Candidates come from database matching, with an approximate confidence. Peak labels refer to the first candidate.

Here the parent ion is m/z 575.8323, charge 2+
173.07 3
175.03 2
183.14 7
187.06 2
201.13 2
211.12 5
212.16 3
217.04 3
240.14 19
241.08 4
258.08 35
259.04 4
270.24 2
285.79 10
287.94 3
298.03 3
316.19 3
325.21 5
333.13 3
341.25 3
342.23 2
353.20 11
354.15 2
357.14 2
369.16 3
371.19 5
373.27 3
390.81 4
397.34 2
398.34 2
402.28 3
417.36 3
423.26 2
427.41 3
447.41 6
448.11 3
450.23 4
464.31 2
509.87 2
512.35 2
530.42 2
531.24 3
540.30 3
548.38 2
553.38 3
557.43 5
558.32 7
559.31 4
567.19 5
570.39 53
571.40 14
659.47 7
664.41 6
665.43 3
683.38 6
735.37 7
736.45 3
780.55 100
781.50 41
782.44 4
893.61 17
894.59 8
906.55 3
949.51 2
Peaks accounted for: 175.03: y1; 240.14: b2-18; 258.08: b2; 285.79: y6^2; 353.20: b3-18; 371.19: b3; 398.34: y4-18; 450.23: b4-18; 570.39: y6; 571.40: y6+i; 683.38: y7; 735.37: b7; 736.45: b7+i; 780.55: y8; 781.50: y8+i; 893.61: y9; 894.59: y9+i
Sequence: EQLPLPGAIGR, secure, 99%
Modifications: none
Elemental formula: C51H87N15O15
Error: -0.5 ppm
Intensity explained: 68%
Backbone bonds with an ion: 6 of 10
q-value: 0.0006
Measured neutral mass: 1149.650 Da
Order taken from the database: E1-Q2, P6-G7, A8-G10

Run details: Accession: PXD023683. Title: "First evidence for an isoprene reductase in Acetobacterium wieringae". Sample details: organism: enrichment culture (Acetobacterium wieringae and Comamonas sp.); material: cells; medium: H2/bicarbonate minimal medium; treatment: isoprene; time: 10 days. Protease used: trypsin. Instrument = Orbitrap Fusion Lumos; fragmentation = HCD. The fragment scans are low resolution (about ±0.5 m/z).